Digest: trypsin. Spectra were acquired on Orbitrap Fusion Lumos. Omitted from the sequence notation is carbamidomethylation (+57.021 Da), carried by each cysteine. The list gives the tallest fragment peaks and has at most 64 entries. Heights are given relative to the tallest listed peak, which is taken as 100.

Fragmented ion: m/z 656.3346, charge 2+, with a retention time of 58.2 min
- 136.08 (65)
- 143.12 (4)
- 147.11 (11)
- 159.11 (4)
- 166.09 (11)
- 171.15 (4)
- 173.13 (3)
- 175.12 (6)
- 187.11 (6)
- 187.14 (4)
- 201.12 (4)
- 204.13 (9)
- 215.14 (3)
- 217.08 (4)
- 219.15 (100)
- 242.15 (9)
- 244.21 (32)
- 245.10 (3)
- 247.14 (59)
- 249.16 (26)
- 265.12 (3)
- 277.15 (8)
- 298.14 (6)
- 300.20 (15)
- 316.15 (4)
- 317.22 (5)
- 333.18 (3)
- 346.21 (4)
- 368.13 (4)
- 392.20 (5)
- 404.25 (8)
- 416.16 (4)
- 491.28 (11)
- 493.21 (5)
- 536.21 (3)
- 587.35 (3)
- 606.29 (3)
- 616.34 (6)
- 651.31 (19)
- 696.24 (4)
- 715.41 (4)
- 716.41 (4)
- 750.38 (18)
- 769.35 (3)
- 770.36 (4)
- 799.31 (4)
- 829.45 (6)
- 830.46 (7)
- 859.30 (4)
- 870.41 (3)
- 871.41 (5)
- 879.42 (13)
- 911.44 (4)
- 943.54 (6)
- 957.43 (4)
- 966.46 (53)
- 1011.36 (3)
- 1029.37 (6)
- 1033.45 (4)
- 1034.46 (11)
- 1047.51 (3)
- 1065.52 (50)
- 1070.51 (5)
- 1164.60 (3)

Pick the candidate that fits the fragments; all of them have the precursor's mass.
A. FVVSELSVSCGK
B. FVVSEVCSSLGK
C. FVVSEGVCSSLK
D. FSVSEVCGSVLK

Which one? B, FVVSEVCSSLGK. Matched ions (b and y): 9 for A, 13 for B, 8 for C and 2 for D.

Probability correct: 0.99
Assigned peaks: 147.11 (y1 +K), 204.13 (y2 +G), 317.22 (y3 +L), 404.25 (y4 +S), 491.28 (y5 +S), 651.31 (y6 +C), 750.38 (y7 +V), 879.42 (y8 +E), 966.46 (y9 +S), 1065.52 (y10 +V), 1164.60 (y11 +V), 247.14 (b2 +FV), 346.21 (b3 +V), 187.11 (y2-NH3), 1047.51 (y10-H2O), 219.15 (a2), 173.13 (internal SL-CO), 201.12 (internal SL), 217.08 (internal SE), 298.14 (internal VSE-H2O), 316.15 (internal VSE)
Further peaks fit a co-eluting peptide: YLYTYICADK, 2+, precursor 655.31. Ions: 277.15 (b2), 333.18 (y3), 493.21 (y4), 606.29 (y5), 769.35 (y6), 870.41 (y7)